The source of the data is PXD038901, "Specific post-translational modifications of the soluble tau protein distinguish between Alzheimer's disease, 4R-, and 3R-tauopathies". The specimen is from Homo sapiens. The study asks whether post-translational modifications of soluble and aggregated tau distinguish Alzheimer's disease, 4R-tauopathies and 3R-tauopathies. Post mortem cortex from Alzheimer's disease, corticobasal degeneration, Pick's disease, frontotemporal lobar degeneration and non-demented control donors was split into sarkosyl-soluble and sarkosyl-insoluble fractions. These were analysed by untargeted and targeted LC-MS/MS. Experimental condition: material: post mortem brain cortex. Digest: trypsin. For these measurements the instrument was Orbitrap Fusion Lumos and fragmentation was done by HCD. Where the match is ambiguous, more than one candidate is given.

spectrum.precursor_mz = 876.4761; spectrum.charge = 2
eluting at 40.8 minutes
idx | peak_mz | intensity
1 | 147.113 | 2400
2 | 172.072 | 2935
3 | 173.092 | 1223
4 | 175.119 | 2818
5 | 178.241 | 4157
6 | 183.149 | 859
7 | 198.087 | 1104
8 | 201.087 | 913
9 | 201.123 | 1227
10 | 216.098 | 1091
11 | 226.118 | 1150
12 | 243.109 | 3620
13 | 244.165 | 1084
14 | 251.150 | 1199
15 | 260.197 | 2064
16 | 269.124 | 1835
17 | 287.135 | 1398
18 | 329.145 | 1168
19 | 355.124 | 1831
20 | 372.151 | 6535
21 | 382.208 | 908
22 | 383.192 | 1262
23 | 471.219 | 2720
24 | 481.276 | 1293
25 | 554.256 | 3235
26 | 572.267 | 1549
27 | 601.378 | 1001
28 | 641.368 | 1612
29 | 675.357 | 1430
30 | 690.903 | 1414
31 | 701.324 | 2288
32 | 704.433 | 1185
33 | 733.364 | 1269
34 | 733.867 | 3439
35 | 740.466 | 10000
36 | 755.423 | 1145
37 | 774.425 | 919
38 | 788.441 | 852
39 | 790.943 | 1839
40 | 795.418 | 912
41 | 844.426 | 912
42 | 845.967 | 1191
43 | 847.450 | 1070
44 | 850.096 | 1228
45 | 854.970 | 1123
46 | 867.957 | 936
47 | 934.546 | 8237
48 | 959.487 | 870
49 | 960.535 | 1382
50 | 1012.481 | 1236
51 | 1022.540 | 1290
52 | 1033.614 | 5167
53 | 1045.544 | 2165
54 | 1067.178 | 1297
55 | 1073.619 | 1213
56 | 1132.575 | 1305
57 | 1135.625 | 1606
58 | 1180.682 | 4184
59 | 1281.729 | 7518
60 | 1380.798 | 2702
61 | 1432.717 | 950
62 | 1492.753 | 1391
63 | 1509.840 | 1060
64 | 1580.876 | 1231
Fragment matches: 147.113 = y_1, 260.197 = y_2, 740.466 = y_7, 934.546 = y_9, 1033.614 = y_10, 1180.682 = y_11, 1281.729 = y_12, 641.368 = y_12^2+, 1380.798 = y_13, 690.903 = y_13^2+, 1509.840 = y_14, 755.423 = y_14^2+, 1580.876 = y_15, 790.943 = y_15^2+, 172.072 = b_1, 243.109 = b_2, 372.151 = b_3, 471.219 = b_4, 572.267 = b_5, 1012.481 = b_9, 1492.753 = b_14, 355.124 = b_3-17, 554.256 = b_5-18, 701.324 = b_6-18, 867.957 = p-17^2+, 173.092 = internal-AE-28, 201.087 = internal-AE, 201.123 = internal-VT, 269.124 = internal-PGN, 382.208 = internal-PGNL, 481.276 = internal-PGNLV
Suggested sequence: (carb)-QAEVTFVGHPGNLVIK (prob. 90%)
Modified residues: carbamylation on the N-terminus
Molecular formula: C79H126N22O23
Calculated monoisotopic mass: 1750.9366 Da
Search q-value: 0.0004
Source protein: Nidogen-1 (NID1, P14543)
Location: 519-534
Taxon: Homo sapiens
Observed mass: 1750.938 Da
Residues whose order the peaks leave open: G8-H9, P10-V14